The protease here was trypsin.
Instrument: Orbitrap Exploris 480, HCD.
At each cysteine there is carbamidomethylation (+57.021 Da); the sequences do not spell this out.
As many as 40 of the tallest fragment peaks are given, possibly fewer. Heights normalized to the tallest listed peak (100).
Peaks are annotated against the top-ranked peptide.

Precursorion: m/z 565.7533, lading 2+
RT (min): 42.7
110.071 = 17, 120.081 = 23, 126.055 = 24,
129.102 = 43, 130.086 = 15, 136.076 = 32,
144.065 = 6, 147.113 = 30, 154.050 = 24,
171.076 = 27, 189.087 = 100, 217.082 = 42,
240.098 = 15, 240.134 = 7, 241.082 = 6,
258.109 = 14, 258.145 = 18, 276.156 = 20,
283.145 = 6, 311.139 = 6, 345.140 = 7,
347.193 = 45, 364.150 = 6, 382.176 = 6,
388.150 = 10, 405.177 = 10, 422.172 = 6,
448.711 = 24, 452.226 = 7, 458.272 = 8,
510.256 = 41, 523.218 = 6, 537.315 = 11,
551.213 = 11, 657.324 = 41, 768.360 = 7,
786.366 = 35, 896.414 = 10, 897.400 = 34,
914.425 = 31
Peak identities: 120.081 immonium F, 129.102 y1-H2O, 130.086 y1-NH3, 136.076 immonium Y, 147.113 y1, 189.087 a2, 217.082 b2, 240.098 internal-EQ-H2O, 258.109 internal-EQ, 258.145 y2-H2O, 276.156 y2, 283.145 internal-FY-CO, 311.139 internal-FY, 345.140 b3, 347.193 y3, 364.150 internal-YAE, 382.176 internal-FYA, 405.177 internal-QEF, 448.711 y7-H2O++, 510.256 y4, 657.324 y5, 768.360 y6-H2O, 786.366 y6, 896.414 y7-H2O, 897.400 y7-NH3, 914.425 y7
Proposed sequence: SEQEFYAEK
Probability: 99%
Mods: none; Molecular formula: C50H71N11O19; Precursor error: -0.6 ppm; Share of listed intensity explained: 79%; Cleavages seen: 7 of 8; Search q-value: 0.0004; Precursor neutral mass: 1129.492 Da; Termini: one end was not made by the enzyme; Residues whose order the peaks leave open: S1-E2